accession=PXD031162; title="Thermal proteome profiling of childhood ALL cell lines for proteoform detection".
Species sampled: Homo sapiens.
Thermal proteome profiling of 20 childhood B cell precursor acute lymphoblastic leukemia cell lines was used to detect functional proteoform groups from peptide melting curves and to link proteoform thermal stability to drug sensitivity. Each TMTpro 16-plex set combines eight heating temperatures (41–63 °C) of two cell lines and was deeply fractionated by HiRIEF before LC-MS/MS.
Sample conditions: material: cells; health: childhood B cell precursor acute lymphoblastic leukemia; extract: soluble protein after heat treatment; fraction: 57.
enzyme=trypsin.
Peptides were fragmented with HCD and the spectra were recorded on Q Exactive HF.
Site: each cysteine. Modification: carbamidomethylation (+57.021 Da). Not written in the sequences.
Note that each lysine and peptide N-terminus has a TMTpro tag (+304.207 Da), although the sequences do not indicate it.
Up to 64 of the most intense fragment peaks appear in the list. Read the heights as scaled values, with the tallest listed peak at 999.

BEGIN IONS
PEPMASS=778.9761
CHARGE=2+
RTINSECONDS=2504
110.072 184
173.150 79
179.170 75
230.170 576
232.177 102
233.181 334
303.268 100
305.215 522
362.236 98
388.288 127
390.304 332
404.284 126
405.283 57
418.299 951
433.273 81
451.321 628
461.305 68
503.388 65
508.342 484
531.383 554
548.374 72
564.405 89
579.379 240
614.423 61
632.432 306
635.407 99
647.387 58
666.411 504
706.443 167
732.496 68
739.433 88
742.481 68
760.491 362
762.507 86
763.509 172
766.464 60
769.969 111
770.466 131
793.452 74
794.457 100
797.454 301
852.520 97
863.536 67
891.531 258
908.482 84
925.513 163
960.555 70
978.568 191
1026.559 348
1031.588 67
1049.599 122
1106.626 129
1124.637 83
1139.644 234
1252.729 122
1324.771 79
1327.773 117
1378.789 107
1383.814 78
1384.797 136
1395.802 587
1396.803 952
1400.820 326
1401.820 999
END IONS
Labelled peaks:
y1: 451.32
y2: 508.34
y3: 579.38
y4: 666.41
y5: 797.45
y6: 925.51
y7: 1026.56
y8: 1139.64
b1: 418.30
b2: 531.38
b3: 632.43
b4: 760.49
b5: 891.53
b6: 978.57
b7: 1049.60
b8: 1106.63
y6-NH3: 908.48
b3-H2O: 614.42
b4-H2O: 742.48
b6-H2O: 960.56
b7-H2O: 1031.59
a1: 390.30
a2: 503.39
a4: 732.50
a5: 863.54
parent-H2O²⁺: 769.97
tag ion: 305.22
parent-H2O²⁺ iso1: 770.47
Call: LLTQMSAGK
Confidence: fairly confident
Chemical formula: C56[13C]14H123N13[15N]4O19S
Monoisotopic mass: 1555.9253 Da
Intensity explained: 52%
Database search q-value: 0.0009
Species: Homo sapiens
Precursor neutral mass: 1555.938 Da